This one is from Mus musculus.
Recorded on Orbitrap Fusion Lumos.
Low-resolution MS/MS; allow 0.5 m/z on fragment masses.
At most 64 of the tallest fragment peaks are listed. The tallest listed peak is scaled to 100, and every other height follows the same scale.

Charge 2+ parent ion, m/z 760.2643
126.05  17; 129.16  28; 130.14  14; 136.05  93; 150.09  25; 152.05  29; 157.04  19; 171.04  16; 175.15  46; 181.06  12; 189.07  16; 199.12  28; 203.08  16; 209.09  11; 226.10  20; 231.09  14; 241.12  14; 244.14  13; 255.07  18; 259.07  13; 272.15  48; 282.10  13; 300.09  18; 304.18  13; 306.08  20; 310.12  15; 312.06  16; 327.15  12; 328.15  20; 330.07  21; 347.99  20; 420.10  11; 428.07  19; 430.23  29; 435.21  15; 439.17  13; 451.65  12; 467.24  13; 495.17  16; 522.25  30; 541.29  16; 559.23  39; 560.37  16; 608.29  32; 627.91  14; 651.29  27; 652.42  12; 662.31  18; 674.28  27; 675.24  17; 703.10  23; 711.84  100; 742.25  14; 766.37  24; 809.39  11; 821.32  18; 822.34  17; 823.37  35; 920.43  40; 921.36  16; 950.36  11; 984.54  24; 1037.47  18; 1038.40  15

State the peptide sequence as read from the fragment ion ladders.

For precursor m/z 760.2643 and charge 2+: neutral mass 1518.514 Da.

The y series is read from the C-terminus and starts from water plus a proton (19.018):
y1 175.15: +156.13 = R
y2 272.15: +97.00 = P
y3 435.21: +163.06 = Y
y4 522.25: +87.04 = S
y5 651.29: +129.04 = E
y6 766.37: +115.08 = D
y7 823.37: +57.00 = G
y8 920.43: +97.06 = P
The last y ion falls 599.09 short of MH+, which corresponds to an open gap

Together the steps give [599.09 Da]PGDESYPR, with each open stretch written as its mass.

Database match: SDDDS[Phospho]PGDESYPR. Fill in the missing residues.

Gap 599.09 -> SDDDS[Phospho] (599.111)
Its calculated mass is 1518.515 Da, and the precursor gives 1518.514.

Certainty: 0.98
Identified fragments:
136.05,immonium Y
272.15,y2
175.15,y1
920.43,y8
823.37,y7
522.25,y4
651.29,y5
766.37,y6
300.09,b3-H2O
203.08,b2
921.36,y8 M+1
435.21,y3
652.42,y5 M+1